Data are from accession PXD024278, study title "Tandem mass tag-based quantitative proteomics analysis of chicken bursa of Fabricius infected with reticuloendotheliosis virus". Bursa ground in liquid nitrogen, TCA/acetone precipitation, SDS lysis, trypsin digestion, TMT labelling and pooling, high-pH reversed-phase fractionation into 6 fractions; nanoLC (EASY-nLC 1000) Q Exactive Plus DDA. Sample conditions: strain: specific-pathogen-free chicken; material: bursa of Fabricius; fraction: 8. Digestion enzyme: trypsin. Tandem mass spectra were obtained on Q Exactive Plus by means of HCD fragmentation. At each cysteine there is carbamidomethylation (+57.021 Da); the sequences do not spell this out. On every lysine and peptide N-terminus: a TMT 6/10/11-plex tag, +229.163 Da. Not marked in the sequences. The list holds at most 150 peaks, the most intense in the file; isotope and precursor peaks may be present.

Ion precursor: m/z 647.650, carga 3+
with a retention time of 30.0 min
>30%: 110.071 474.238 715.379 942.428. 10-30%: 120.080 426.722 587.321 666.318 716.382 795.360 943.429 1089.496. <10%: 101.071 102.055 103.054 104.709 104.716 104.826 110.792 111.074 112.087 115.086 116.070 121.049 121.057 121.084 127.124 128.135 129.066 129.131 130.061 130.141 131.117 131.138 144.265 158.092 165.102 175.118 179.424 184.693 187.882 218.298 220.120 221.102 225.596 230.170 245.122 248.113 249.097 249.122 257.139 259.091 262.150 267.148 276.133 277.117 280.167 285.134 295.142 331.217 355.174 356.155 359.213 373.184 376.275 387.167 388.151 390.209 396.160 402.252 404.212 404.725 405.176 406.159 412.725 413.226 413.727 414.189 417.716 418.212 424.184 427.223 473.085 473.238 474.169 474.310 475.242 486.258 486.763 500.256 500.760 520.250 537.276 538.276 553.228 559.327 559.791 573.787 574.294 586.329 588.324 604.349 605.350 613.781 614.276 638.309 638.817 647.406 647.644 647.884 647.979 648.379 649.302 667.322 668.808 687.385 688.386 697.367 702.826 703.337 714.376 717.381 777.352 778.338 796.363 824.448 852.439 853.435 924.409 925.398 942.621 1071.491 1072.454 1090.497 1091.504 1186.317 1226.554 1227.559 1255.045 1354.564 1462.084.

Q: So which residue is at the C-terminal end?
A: R, arginine.

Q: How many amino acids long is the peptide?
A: 13 residues in total.

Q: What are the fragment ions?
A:
- immonium Q, 101.071
- immonium E, 102.055
- immonium H, 110.071
- immonium H isotope, 111.074
- immonium R-NH3, 112.087
- immonium F, 120.080
- immonium F isotope, 121.084
- reporter, 127.124
- reporter, 128.135
- reporter, 129.131
- reporter, 130.141
- reporter, 131.138
- y1-NH3, 158.092
- y1, 175.118
- tag ion, 230.170
- y2-NH3, 245.122
- int FE-CO, 249.122
- int HF-CO, 257.139
- int EE, 259.091
- y2, 262.150
- int FF-CO, 267.148
- int FQ, 276.133
- int FE, 277.117
- int HF, 285.134
- int FF, 295.142
- a1, 331.217
- b1, 359.213
- y3-NH3, 373.184
- int EFQ-H2O, 387.167
- int FEE-H2O, 388.151
- y3, 390.209
- int EFQ, 405.176
- int FEE, 406.159
- b5-H2O++, 417.716
- b5-NH3++, 418.212
- int FFE, 424.184
- b5++, 426.722
- b5++ isotope, 427.223
- b2, 474.238
- b2 isotope, 475.242
- b6++, 500.256
- b6++ isotope, 500.760
- y4-NH3, 520.250
- y4, 537.276
- y4 isotope, 538.276
- int FFEE, 553.228
- a3, 559.327
- b7++, 573.787
- b3, 587.321
- b3 isotope, 588.324
- y9++, 613.781
- b8++, 638.309
- b8++ isotope, 638.817
- parent+++, 647.644
- parent+++ isotope, 647.979
- y5, 666.318
- y5 isotope, 667.322
- y10-H2O++, 668.808
- a4, 687.385
- a4 isotope, 688.386
- b4-H2O, 697.367
- b9++, 702.826
- b4, 715.379
- b4 isotope, 716.382
- b4 2nd isotope, 717.381
- y6-H2O, 777.352
- y6-NH3, 778.338
- y6, 795.360
- y6 isotope, 796.363
- a5, 824.448
- b5, 852.439
- b5 isotope, 853.435
- y7-H2O, 924.409
- y7-NH3, 925.398
- y7, 942.428
- y7 isotope, 943.429
- y8-H2O, 1071.491
- y8, 1089.496
- y8 isotope, 1090.497
- y8 2nd isotope, 1091.504
- y9, 1226.554
- y9 isotope, 1227.559

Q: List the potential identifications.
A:
1) EDIQHFFEEFQSR	near certain

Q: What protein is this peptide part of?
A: Putative E3 ubiquitin-protein ligase UBR7 (UBR7, Q5ZMN4), residues 393 to 405.

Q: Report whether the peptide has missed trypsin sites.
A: There are none.

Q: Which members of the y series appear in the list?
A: y1, y2, y3, y4, y5, y6, y7, y8 and y9.

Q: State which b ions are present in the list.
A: b1, b2, b3, b4, b5, b6, b7, b8 and b9.